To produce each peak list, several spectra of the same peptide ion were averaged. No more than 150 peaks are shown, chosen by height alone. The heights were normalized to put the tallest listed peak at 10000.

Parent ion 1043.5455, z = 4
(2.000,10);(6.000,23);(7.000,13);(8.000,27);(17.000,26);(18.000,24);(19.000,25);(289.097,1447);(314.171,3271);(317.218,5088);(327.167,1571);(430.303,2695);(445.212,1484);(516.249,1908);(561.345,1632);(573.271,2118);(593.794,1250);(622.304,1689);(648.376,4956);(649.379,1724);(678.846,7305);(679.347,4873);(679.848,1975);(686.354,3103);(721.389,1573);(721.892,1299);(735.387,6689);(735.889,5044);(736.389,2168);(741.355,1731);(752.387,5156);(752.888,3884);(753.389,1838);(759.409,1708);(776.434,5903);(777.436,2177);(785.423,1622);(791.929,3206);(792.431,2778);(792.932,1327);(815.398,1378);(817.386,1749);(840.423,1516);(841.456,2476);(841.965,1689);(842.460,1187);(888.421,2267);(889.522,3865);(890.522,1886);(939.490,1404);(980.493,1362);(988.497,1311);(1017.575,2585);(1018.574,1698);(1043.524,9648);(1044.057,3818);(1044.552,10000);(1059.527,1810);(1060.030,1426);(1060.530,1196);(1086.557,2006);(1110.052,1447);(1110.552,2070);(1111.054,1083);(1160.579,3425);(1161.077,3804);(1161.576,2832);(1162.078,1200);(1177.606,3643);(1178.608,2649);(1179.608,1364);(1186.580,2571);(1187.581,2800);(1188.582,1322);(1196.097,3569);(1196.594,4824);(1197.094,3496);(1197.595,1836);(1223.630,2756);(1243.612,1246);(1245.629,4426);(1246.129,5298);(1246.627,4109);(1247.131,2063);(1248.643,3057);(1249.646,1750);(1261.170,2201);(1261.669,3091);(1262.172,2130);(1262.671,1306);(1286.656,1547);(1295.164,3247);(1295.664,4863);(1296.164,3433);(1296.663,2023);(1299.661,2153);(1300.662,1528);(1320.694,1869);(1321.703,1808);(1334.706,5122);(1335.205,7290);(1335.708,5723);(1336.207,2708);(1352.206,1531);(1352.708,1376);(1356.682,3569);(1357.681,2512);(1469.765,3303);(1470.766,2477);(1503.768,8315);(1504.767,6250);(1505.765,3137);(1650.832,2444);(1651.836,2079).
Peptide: AIEMAGIEKDQIGLIVVATTSATHAFPSAAC(+57.02)QIQSMLGIK
Estimated confidence: near certain, 99%
Other contenders: -
PTMs: carbamidomethylation on C31
Elemental formula: C182H304N48O57S3
Explained intensity: 82%
Protein match: Beta-ketoacyl-[acyl-carrier-protein] synthase III (fabH, P0A6R0)
Organism: Escherichia coli
Residues the ladder does not order: A1-E3, K9-Q11, S21-A22, T23-A25, P27-A29, G38-K40
Peak identities:
- y3, 317.218
- y4, 430.303
- y5, 561.345
- y6, 648.376
- y7, 776.434
- y8, 889.522
- y9, 1017.575
- y10, 1177.606
- y11, 1248.643
- y14, 1503.768
- y14(2+), 752.387
- y15, 1650.832
- y18(2+), 980.493
- y20(2+), 1059.527
- y21(2+), 1110.052
- y22(2+), 1160.579
- y23(2+), 1196.097
- y24(2+), 1245.629
- y25(2+), 1295.164
- b3, 314.171
- b4, 445.212
- b5, 516.249
- b6, 573.271
- b7, 686.354
- b8, 815.398
- b11, 1186.580
- b11(2+), 593.794
- b12, 1299.661
- b13, 1356.682
- b13(2+), 678.846
- b14, 1469.765
- b14(2+), 735.387
- b15(2+), 791.929
- b16(2+), 841.456
- b25(2+), 1261.170
- b26(2+), 1334.706
- y7-NH3, 759.409
- y23-NH3(2+), 1187.581
- internal-C(+57.02)Q, 289.097
- internal-PSAA, 327.167
- y6 isotope, 649.379
- b13(2+) isotope, 679.347
- b13(2+) 2nd isotope, 679.848
- b14(2+) isotope, 735.889
- b14(2+) 2nd isotope, 736.389
- y14(2+) isotope, 752.888
- y14(2+) 2nd isotope, 753.389
- y7 isotope, 777.436
- b15(2+) isotope, 792.431
- b15(2+) 2nd isotope, 792.932
- b16(2+) isotope, 841.965
- b16(2+) 2nd isotope, 842.460
- y8 isotope, 890.522
- y9 isotope, 1018.574
- y20(2+) isotope, 1060.030
- y20(2+) 2nd isotope, 1060.530
- y21(2+) isotope, 1110.552
- y21(2+) 2nd isotope, 1111.054
- y22(2+) isotope, 1161.077
- y22(2+) 2nd isotope, 1161.576
- y22(2+) 3rd isotope, 1162.078
- y10 isotope, 1178.608
- y10 2nd isotope, 1179.608
- y23(2+) isotope, 1196.594
- y23(2+) 2nd isotope, 1197.094
- y23(2+) 3rd isotope, 1197.595
- y24(2+) isotope, 1246.129
- y24(2+) 2nd isotope, 1246.627
- y24(2+) 3rd isotope, 1247.131
- y11 isotope, 1249.646
- b25(2+) isotope, 1261.669
- b25(2+) 2nd isotope, 1262.172
- b25(2+) 3rd isotope, 1262.671
- y25(2+) isotope, 1295.664
- y25(2+) 2nd isotope, 1296.164
- y25(2+) 3rd isotope, 1296.663
- b12 isotope, 1300.662
- b26(2+) isotope, 1335.205
- b26(2+) 2nd isotope, 1335.708
- b26(2+) 3rd isotope, 1336.207
- b13 isotope, 1357.681
- b14 isotope, 1470.766
- y14 isotope, 1504.767
- y14 2nd isotope, 1505.765
- y15 isotope, 1651.836

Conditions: Sample source (organism): Escherichia coli. The spectra were recorded with HCD fragmentation.